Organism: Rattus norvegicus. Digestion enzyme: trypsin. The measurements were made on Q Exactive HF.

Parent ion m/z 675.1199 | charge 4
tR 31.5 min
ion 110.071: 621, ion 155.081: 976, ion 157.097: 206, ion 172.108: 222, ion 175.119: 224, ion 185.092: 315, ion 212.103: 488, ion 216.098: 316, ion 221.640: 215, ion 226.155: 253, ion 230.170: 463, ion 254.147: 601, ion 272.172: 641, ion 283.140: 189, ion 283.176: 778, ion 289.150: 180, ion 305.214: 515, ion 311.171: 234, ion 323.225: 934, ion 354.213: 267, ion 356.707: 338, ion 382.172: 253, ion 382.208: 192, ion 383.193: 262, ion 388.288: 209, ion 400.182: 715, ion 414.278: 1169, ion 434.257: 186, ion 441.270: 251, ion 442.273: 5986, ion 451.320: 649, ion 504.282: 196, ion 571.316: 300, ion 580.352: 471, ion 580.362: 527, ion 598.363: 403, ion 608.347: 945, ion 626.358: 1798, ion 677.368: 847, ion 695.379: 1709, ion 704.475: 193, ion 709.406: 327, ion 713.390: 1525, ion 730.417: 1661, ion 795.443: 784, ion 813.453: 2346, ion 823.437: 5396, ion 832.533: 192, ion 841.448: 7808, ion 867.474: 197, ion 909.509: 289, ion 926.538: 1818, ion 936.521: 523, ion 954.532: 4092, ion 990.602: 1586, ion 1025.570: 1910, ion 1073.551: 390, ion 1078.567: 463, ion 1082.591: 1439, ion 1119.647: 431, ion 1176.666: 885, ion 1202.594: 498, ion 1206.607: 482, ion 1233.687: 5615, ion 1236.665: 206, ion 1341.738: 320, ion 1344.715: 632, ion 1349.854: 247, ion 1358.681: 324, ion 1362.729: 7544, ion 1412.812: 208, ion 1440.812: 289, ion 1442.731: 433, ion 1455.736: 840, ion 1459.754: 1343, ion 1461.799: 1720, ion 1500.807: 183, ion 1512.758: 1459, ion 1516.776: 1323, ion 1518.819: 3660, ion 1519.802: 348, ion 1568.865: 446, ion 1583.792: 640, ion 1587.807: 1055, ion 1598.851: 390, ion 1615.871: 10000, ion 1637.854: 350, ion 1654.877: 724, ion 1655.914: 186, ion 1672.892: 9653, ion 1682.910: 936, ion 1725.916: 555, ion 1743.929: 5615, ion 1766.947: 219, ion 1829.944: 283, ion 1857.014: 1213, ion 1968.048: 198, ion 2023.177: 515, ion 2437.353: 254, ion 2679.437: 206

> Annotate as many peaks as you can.
immonium H 110.071, GP internal 155.081, GV internal 157.097, y1 175.119, PS internal 185.092, GPG internal 212.103, SQ internal 216.098, b1++ 221.640, y2 272.172, AGPG internal 283.140, tag ion 305.214, GPGV internal 311.171, PGVE internal 383.193, PSSQ internal 400.182, a1 414.278, b1 442.273, b7-H2O++ 504.282, a3 598.363, b3-H2O 608.347, b3 626.358, b4-H2O 695.379, y3 704.475, b4 713.390, a5 813.453, b5-H2O 823.437, y4 832.533, b5 841.448, a6 926.538, b6-H2O 936.521, b6 954.532, y6 990.602, b7 1025.570, b8 1082.591, y7 1119.647, y8 1176.666, y9 1233.687, b10 1236.665, y10-H2O 1344.715, y10 1362.729, y11 1461.799, y12-H2O 1500.807, y12 1518.819, y13-NH3 1598.851, y13 1615.871, y14-H2O 1654.877, y14 1672.892, y15-H2O 1725.916, y15 1743.929, y16 1857.014, y17-NH3 1968.048

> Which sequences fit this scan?
(tmtpro)-HPSSQLAGPGVEGGEGTQK(tmtpro)PR
Estimated confidence: confident, 99%

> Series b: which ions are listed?
b1, b3, b4, b5, b6, b7, b8 and b10.

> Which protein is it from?
Proline-rich transmembrane protein 2 (Prrt2, D3ZFB6), residues 250 to 270.

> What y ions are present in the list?
y1, y2, y3, y4, y6, y7, y8, y9, y10, y11, y12, y13, y14, y15 and y16.